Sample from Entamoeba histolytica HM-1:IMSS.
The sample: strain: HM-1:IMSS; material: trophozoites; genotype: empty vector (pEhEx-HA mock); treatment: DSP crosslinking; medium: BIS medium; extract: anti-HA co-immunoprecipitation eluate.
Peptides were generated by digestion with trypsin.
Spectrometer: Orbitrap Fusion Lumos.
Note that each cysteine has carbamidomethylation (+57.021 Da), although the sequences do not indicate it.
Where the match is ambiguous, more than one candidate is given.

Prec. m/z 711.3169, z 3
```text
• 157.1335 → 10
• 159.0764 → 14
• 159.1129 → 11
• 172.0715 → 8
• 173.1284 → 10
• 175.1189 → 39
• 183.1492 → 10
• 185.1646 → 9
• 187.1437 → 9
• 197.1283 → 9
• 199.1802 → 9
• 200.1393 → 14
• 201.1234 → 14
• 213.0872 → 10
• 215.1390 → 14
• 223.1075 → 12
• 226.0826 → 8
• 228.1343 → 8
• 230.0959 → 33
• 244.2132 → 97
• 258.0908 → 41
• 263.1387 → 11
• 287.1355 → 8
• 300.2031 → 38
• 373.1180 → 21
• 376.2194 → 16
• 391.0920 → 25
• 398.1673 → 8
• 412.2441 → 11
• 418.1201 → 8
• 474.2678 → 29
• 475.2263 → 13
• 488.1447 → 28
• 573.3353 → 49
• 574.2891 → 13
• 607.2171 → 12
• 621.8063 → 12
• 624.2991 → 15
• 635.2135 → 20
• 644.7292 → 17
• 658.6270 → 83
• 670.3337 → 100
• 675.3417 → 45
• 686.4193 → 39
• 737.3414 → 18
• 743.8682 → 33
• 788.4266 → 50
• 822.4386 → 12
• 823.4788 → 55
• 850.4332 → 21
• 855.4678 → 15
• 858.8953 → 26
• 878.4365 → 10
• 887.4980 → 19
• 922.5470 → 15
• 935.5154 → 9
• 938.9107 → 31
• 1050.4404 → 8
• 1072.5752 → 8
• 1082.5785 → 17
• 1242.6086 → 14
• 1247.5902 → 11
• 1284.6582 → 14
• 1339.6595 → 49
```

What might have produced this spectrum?
SAPCDDFPCCVHIVGLER
Certainty: 0.99

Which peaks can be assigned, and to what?
  159.0764 b2
  175.1189 y1
  228.1343 a3
  287.1355 y2-NH3
  373.1180 internal PCD
  391.0920 internal CDD
  412.2441 y7^2
  418.1201 internal PCC
  474.2678 y4
  488.1447 internal PCDD
  573.3353 y5
  621.8063 y10^2
  635.2135 internal PCDDF
  658.6270 y16^3
  670.3337 y11^2
  686.4193 y6
  743.8682 y12^2
  823.4788 y7
  858.8953 y14^2
  922.5470 y8
  938.9107 y15^2
  1082.5785 y9
  1242.6086 y10
  1339.6595 y11